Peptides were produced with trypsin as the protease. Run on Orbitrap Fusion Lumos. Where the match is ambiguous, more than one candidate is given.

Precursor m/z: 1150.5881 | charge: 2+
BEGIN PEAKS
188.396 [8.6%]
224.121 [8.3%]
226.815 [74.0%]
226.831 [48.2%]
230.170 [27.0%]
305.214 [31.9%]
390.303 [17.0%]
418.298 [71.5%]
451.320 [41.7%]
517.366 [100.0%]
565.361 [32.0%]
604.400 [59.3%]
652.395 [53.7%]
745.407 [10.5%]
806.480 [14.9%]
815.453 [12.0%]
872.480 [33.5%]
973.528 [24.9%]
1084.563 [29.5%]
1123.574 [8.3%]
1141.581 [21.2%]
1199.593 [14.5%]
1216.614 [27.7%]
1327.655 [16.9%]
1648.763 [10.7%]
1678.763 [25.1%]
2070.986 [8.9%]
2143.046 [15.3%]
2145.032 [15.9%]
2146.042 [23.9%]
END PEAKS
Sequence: (tmtpro)-LVSW(ox)YDNETGYSNK(tmtpro) 90%
Modified residues: a TMTpro tag on the N-terminus, oxidation on W4 and a TMTpro tag on K14
Error: -0.1 ppm
Intensity explained: 71%
Bond coverage: 11 of 13
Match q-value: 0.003
Residues the ladder does not order: Y5-D6, N7-E8
Fragment ions: 517.37 -> b2; 418.30 -> b1; 604.40 -> b3; 652.40 -> y3; 451.32 -> y1; 872.48 -> y5; 565.36 -> y2; 305.21 -> cleaved tag; 1084.56 -> b6; 1216.61 -> y8; 1678.76 -> y11-H2O; 973.53 -> y6; 1141.58 -> p-H2O++; 390.30 -> a1; 1327.66 -> b8; 806.48 -> b4; 1199.59 -> y8-NH3; 815.45 -> y4